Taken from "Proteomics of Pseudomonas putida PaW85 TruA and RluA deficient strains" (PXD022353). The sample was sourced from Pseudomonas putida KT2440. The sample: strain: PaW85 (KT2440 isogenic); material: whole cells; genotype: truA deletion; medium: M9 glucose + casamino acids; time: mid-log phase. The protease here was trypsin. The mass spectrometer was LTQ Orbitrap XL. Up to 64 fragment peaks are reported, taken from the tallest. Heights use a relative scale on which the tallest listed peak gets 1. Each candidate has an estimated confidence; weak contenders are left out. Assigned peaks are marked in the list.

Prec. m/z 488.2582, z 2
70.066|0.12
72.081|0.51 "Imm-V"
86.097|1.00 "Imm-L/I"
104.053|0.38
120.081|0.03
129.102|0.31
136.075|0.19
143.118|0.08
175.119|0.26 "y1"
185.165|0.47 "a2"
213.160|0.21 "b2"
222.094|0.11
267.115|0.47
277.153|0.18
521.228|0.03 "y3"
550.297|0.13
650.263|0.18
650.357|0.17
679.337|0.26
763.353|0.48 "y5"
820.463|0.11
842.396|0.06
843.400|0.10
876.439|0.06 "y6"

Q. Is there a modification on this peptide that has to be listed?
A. Yes, carbamidomethylation on C5.

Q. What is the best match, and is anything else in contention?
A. VLLEC[Carbamidomethyl]WR
Posterior probability: 99%

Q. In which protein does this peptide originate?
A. KANL3/Tex30 alpha/beta hydrolase-like domain-containing protein (PP_4249, Q88F50), residues 94 to 100.

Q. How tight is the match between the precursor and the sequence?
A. m/z (calc) = 488.2577; error = +1.1 ppm.